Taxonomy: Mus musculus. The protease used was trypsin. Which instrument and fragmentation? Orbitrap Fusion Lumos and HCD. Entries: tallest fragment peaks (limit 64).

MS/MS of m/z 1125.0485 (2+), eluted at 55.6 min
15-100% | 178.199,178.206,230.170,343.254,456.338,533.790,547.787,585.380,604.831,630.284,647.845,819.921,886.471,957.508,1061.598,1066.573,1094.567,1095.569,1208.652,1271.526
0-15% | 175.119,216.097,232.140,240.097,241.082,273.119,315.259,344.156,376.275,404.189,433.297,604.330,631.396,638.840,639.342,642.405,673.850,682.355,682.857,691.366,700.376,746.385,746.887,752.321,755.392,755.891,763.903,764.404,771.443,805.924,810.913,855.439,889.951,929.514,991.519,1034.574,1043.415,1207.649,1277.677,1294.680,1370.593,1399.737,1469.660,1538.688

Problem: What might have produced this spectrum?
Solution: (+229.16)-LLEGEDAHLSSQQASGQSY
Confidence in the match: 99%

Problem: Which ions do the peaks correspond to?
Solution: ASG internal = 216.10, cleaved tag = 230.17, SGQ internal = 273.12, a1 = 315.26, b1 = 343.25, SQQ internal = 344.16, b2 = 456.34, b3 = 585.38, b9++ = 604.33, b10-H2O++ = 638.84, b4 = 642.41, b10++ = 647.85, b11-H2O++ = 682.36, b11++ = 691.37, b12-H2O++ = 746.39, b12-H2O++ iso1 = 746.89, b12++ = 755.39, b12++ iso1 = 755.89, b5 = 771.44, b13-NH3++ = 810.91, b6 = 886.47, a7 = 929.51, b7 = 957.51, a8 = 1066.57, b8 = 1094.57, b8 iso1 = 1095.57, b9 = 1207.65, b9 iso1 = 1208.65, b10 = 1294.68

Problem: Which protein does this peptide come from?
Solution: Keratin, type I cytoskeletal 16 (KRT16, P08779, Homo sapiens), residues 420 to 438.

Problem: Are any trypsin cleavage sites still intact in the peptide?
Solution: No missed sites.

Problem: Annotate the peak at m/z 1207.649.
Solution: The peak at m/z 1207.649 is assigned to b9, which represents the first 9 residues (LLEGEDAHL), charge 1+.